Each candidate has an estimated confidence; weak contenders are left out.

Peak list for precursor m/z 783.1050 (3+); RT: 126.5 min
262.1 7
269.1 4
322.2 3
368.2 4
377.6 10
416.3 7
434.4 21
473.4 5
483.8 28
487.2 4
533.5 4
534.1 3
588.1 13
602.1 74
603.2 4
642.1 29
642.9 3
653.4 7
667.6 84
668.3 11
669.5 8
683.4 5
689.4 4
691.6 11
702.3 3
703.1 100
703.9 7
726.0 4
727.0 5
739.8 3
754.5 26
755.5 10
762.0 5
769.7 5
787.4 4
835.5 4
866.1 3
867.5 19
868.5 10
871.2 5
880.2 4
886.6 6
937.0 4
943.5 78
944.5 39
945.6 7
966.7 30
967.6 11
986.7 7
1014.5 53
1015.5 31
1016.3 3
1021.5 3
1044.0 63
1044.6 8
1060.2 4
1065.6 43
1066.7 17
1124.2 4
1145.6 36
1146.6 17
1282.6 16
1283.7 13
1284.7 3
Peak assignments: y(2) +SR = 262.1, y(9) = 943.5, y(10) +A = 1014.5, y(11) +M = 1145.6, y(12) +H = 1282.6, y(12)^2+ = 642.1, y(13)^2+ +V = 691.6, b(2) +[TMT6plex]-AD = 416.3, b(3) +A = 487.2, b(5) +PV = 683.4, b(6) +A = 754.5, b(6)^2+ = 377.6, b(7) +L = 867.5, b(7)^2+ = 434.4, b(8)^2+ +V = 483.8, b(9) +V = 1065.6, b(10)^2+ +H = 602.1, b(11)^2+ +M = 667.6, b(12)^2+ +A = 703.1, b(16)^2+ = 880.2, b(19)^2+ +LVD = 1044.0, y(19)^2+ or b(8) = 966.7, b(6) isotope = 755.5, b(7) isotope = 868.5, y(9) isotope = 944.5, y(10) isotope = 1015.5, b(9) isotope = 1066.7, y(11) isotope = 1146.6, y(12) isotope = 1283.7
Interpretation: [TMT6plex]-ADAPVALVVHMAPASVLVDSR
Certainty: 99%
Mods: a TMT 6/10/11-plex tag on the N-terminus
Mass error: -0.0 ppm
Bond coverage: 12 of 20
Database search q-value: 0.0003
From protein: Zinc phosphodiesterase ELAC protein 2 (ELAC2, Q9BQ52)
Position in protein: 333-353
Measured neutral mass: 2346.293 Da
Order not fixed by the main ion series: A1-D2, P4-V5, P13-V16, L17-D19, S20-R21

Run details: Organism of origin: Homo sapiens. The sample: fraction: 18. The protease here was trypsin. The instrument was Orbitrap Fusion Lumos, and the fragmentation method was CID. Fragment m/z values are accurate only to about 0.5.